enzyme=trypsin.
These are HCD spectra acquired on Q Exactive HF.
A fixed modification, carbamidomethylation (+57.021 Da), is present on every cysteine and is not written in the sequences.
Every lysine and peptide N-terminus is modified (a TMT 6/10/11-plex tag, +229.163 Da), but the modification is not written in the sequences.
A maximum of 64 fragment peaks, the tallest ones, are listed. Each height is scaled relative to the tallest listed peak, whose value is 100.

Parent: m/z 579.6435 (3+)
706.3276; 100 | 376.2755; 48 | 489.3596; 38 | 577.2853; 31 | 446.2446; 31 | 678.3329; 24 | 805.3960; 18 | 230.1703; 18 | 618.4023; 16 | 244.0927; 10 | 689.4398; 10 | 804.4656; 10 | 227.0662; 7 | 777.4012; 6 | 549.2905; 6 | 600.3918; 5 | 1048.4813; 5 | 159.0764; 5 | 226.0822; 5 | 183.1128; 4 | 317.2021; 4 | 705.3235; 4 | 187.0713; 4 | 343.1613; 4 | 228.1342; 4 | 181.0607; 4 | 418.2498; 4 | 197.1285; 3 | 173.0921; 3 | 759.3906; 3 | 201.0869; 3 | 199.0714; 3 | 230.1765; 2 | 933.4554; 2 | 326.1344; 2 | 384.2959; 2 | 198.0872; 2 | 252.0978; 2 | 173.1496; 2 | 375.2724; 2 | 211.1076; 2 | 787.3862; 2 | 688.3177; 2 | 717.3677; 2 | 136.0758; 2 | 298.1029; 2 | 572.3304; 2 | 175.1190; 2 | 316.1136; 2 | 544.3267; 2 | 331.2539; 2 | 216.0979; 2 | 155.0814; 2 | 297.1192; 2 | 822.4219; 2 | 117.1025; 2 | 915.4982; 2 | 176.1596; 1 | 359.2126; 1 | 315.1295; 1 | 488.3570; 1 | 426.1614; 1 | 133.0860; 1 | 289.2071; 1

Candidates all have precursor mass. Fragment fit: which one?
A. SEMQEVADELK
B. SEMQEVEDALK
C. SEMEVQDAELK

C: SEMEVQDAELK. The counts of b and y ions that match are 8 for A, 7 for B and 12 for C.

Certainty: very high, 99%
Fragment matches:
ion	m/z
y1	376.2755
y2	489.3596
y3	618.4023
y4	689.4398
y5	804.4656
b1	317.2021
b2	446.2446
b3	577.2853
b4	706.3276
b5	805.3960
b6	933.4554
b7	1048.4813
y3-H2O	600.3918
y6-NH3	915.4982
b4-H2O	688.3177
b5-H2O	787.3862
a1	289.2071
a2	418.2498
a3	549.2905
a4	678.3329
a5	777.4012
int(DA-CO)	159.0764
int(AE-CO)	173.0921
int(DA)	187.0713
int(AE)	201.0869
int(QD-CO)	216.0979
int(VQ)	228.1342
int(QD)	244.0927
int(DAE-H2O)	298.1029
int(QDA)	315.1295
int(DAE)	316.1136
int(VQD)	343.1613
intact tag	230.1703